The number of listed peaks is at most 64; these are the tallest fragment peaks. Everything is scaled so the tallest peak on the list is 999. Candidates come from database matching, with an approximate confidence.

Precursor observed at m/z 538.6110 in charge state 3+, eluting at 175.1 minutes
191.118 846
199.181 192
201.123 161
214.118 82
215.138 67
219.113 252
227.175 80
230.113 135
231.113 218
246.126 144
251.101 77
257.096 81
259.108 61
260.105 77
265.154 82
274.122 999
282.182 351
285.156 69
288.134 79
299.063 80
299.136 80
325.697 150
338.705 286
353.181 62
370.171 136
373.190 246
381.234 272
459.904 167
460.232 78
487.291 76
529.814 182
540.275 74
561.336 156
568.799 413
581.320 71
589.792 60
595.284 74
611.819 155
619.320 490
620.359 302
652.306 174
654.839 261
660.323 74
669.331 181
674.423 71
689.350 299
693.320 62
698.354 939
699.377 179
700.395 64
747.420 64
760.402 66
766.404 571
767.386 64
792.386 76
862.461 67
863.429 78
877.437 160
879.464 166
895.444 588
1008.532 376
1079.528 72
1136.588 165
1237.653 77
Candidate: AFSATGALEGQMFRK
Assignment confidence: firm, 99%
Other contenders: none
PTMs: none | Molecular formula: C71H112N20O21S | Theoretical neutral mass: 1612.8032 Da | Bond coverage: 8 of 14
Explained peaks: y4 = 581.320 | y6 = 766.404 | y7 = 895.444 | y8 = 1008.532 | y10 = 1136.588 | y10 2+ = 568.799 | y11 2+ = 619.320 | y12 2+ = 654.839 | y13 2+ = 698.354 | b2 = 219.113 | y7-H2O = 877.437 | y13-H2O 2+ = 689.350 | b3-H2O = 288.134 | a2 = 191.118 | int(ATG) = 230.113 | int(QM) = 260.105

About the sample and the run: Species of origin: Homo sapiens. Sample conditions: material: cell lysate tryptic digest; method: 1D RP UHPLC-MS/MS, 480 min gradient. MS2 fragmentation method: HCD.